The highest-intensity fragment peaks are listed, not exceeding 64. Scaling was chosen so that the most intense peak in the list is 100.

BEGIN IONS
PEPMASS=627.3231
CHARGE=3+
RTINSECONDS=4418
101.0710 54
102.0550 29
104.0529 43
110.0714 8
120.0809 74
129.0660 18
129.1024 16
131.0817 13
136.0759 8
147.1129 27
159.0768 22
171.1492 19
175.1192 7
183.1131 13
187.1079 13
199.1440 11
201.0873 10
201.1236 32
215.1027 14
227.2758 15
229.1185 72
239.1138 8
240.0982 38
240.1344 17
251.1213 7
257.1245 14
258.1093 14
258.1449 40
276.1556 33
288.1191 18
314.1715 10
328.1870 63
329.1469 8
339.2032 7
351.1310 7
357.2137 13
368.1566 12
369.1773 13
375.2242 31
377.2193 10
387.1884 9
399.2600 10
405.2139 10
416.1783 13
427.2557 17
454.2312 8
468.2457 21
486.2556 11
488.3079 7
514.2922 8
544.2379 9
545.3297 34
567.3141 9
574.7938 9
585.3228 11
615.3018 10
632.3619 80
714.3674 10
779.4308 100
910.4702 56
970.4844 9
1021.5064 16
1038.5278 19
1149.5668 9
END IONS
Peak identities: 147.1129 y1, 276.1556 y2, 375.2242 y3, 488.3079 y4, 545.3297 y5, 632.3619 y6, 779.4308 y7, 910.4702 y8, 1038.5278 y9, 229.1185 b2, 328.1870 b3, 427.2557 b4, 514.2922 b5, 585.3228 b6, 714.3674 b7, 970.4844 b9, 129.1024 y1-H2O, 258.1449 y2-H2O, 357.2137 y3-H2O, 1021.5064 y9-NH3, 1149.5668 y10-NH3, 574.7938 y10-H2O 2+, 567.3141 b6-H2O, 201.1236 a2, 399.2600 a4, 131.0817 internal-SA-CO, 159.0768 internal-SA, 171.1492 internal-VV-CO, 187.1079 internal-VS, 199.1440 internal-VV, 201.0873 internal-AE, 215.1027 internal-DV, 240.0982 internal-EQ-H2O, 257.1245 internal-QQ, 258.1093 internal-EQ, 288.1191 internal-SAE, 314.1715 internal-DVV, 329.1469 internal-AEQ, 387.1884 internal-VSAE, 405.2139 internal-FSGL, 416.1783 internal-SAEQ, 101.0710 immonium Q, 102.0550 immonium E, 104.0529 immonium M, 120.0809 immonium F
ID: LDVVSAEQQMFSGLVEK
Confidence: 0.99
Elemental formula: C82H134N20O28S
Theoretical neutral mass: 1878.9397 Da
Intensity explained: 85%
Bond coverage: 15 of 16
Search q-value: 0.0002
Termini: one end was not made by the enzyme
Order not shown by the fragments: L1-D2

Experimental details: For digestion, trypsin was used. Precursor fragmentation: HCD.